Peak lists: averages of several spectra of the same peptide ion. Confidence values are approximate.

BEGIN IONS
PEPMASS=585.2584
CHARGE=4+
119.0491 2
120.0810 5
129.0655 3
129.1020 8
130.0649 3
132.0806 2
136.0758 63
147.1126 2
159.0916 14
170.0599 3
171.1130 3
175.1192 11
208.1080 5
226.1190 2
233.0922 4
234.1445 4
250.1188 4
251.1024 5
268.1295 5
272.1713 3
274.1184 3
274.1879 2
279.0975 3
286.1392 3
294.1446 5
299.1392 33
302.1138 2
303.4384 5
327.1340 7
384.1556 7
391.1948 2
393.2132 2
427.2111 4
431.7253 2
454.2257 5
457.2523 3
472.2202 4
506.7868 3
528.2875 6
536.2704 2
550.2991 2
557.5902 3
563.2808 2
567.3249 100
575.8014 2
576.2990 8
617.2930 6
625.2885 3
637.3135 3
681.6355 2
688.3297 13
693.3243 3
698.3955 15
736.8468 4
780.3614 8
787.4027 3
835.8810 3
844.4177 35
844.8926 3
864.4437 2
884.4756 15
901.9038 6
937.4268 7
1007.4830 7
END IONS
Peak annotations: 120.0810 immonium F; 136.0758 immonium Y; 159.0916 immonium W; 175.1192 y1+; 251.1024 a2+; 279.0975 b2+; 391.1948 y3+; 427.2111 y7++; 625.2885 y16+++; 693.3243 y11++; 736.8468 y12++; 780.3614 y13++; 835.8810 y14-NH3++; 901.9038 y15++; 937.4268 y16++
Proposed peptide: YDWADQSSFNRDYGNKSER - 99%
Modified residues: none
Bonds covered: 9 of 18
Stretches of unproven order: Y1-D2, D5-Q6, F9-D12, Y13-K16, S17-E18

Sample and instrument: In terms of species, the sample is from Escherichia coli. Fragmentation was done with HCD.